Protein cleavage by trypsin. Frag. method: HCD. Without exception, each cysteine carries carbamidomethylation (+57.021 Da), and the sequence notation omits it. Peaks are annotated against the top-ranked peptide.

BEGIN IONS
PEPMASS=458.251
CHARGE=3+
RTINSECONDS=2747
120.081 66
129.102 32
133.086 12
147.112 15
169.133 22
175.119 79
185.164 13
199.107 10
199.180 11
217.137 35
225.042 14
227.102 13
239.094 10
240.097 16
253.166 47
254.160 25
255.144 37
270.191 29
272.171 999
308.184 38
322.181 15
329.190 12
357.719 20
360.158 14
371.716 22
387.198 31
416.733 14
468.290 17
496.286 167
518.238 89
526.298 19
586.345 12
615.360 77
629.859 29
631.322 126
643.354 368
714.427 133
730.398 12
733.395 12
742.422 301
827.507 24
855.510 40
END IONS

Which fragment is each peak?
175.119	y1
272.171	y2
387.198	y3
518.238	y4
631.322	y5
270.191	b2
496.286	b4
643.354	b5
322.181	b5^2
742.422	b6
371.716	b6^2
855.510	b7
254.160	y2-18
255.144	y2-17
253.166	b2-17
468.290	a4
615.360	a5
714.427	a6
827.507	a7
199.107	int PE-28
227.102	int PE
360.158	int IMD
120.081	immonium F

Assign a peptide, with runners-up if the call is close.
LRPEFVIMDPR, near certain, 99%

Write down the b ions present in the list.
b2, b4, b5, b6 and b7.

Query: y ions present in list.
y1, y2, y3, y4 and y5.

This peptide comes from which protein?
Tubby-related protein 4 (TULP4, Q9NRJ4), residues 480 to 490.